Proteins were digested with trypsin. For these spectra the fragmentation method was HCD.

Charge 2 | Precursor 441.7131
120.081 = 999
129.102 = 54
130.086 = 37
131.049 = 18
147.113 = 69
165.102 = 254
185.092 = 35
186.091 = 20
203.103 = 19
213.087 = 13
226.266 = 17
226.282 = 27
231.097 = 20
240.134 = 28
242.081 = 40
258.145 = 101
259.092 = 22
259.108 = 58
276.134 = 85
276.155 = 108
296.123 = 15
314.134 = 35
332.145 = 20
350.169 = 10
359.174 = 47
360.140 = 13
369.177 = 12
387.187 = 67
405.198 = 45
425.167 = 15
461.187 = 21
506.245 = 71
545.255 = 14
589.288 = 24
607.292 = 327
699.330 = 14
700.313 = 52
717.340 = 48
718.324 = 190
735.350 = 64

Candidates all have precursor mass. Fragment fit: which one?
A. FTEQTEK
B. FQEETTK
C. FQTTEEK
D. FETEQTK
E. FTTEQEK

Answer: C
In terms of matched b and y ions, the counts are 3 for A, 4 for B, 7 for C, 2 for D and 4 for E.

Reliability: very strong
Peak labels:
120.081	imm F
129.102	y1-H2O
130.086	y1-NH3
147.113	y1
185.092	int. TT-H2O
203.103	int. TT
213.087	int. TE-H2O
231.097	int. TE
258.145	y2-H2O
259.092	int. EE
259.108	b2-NH3
276.134	b2
276.155	y2
314.134	int. TTE-H2O
332.145	int. TTE
359.174	b3-H2O
360.140	int. TEE
387.187	y3-H2O
405.198	y3
461.187	int. TTEE
506.245	y4
589.288	y5-H2O
607.292	y5
717.340	y6-H2O
718.324	y6-NH3
735.350	y6